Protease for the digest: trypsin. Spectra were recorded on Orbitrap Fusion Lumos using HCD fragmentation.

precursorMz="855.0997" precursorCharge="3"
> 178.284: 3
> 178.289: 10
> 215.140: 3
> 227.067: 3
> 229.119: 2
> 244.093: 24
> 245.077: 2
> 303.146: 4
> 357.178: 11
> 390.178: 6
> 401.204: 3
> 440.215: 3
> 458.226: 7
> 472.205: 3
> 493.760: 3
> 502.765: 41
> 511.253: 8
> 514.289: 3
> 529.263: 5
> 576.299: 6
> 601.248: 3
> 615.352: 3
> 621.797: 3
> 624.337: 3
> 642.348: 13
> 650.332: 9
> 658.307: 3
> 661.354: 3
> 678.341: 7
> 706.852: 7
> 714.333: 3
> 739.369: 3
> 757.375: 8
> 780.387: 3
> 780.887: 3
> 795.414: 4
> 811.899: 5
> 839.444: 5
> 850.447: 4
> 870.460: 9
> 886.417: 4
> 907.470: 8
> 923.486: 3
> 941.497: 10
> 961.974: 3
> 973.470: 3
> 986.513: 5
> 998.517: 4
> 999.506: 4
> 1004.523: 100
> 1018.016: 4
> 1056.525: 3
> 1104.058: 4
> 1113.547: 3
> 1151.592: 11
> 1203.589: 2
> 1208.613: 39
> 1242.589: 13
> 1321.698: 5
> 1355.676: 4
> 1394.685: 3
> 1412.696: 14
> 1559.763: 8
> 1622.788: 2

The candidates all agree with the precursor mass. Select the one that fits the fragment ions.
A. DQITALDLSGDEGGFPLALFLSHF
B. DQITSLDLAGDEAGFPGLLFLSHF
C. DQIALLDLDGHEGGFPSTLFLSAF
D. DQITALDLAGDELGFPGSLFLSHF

DQITALDLAGDELGFPGSLFLSHF, candidate D. The b and y ion matches total 12 for A, 7 for B, 3 for C and 30 for D.

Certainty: 99%
Assignments:
ion	m/z
internal IT	215.140
b2-NH3	227.067
internal LD	229.119
b2	244.093
internal DE	245.077
y2	303.146
b3	357.178
y3	390.178
internal TALD	401.204
b4-H2O	440.215
b4	458.226
y9-H2O 2+	493.760
y9 2+	502.765
b5-H2O	511.253
b5	529.263
y10 2+	576.299
internal PGSLFL	615.352
b6-H2O	624.337
b6	642.348
y5	650.332
y12 2+	661.354
b7-H2O	739.369
b7	757.375
y15 2+	811.899
y7	850.447
b8	870.460
y8	907.470
b9-H2O	923.486
b9	941.497
y9-H2O	986.513
b10	998.517
y9	1004.523
y19 2+	1018.016
y21 2+	1104.058
b11	1113.547
y10	1151.592
y11	1208.613
b12	1242.589
y12	1321.698
b13	1355.676
b14-H2O	1394.685
b14	1412.696
b15	1559.763
y15	1622.788